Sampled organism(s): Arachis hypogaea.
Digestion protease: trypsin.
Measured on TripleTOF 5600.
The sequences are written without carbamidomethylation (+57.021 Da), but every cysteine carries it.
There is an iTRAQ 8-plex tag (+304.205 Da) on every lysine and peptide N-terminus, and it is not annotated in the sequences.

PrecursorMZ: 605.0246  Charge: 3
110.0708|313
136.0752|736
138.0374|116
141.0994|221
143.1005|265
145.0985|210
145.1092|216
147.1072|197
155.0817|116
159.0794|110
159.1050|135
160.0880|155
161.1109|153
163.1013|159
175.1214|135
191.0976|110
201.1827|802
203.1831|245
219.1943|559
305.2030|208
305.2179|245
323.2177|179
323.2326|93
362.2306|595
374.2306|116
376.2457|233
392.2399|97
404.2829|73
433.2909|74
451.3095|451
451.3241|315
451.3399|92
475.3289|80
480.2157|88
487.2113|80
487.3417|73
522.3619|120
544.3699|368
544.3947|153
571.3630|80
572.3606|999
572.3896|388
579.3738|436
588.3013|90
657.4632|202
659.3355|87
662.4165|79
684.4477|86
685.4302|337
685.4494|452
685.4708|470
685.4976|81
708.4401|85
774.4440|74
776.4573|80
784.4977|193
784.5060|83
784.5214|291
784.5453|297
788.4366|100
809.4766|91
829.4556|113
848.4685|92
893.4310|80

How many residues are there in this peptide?
12 residues.

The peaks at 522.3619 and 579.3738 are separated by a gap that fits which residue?
Here the gap is 57.0119, a match for glycine (G) with its residue mass of 57.0215.

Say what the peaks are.
Imm-Y at 136.0752 | b1 at 362.2306 | y1 at 451.3241 | y2 at 522.3619 | a3 at 544.3699 | b3 at 572.3606 | y3 at 579.3738 | b4 at 685.4494 | b5 at 784.5214 | y5 at 809.4766 | y6-H2O at 848.4685

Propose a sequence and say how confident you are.
GPLIVYGTEGAK
Match probability: 0.99

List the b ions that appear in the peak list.
b1, b3, b4 and b5.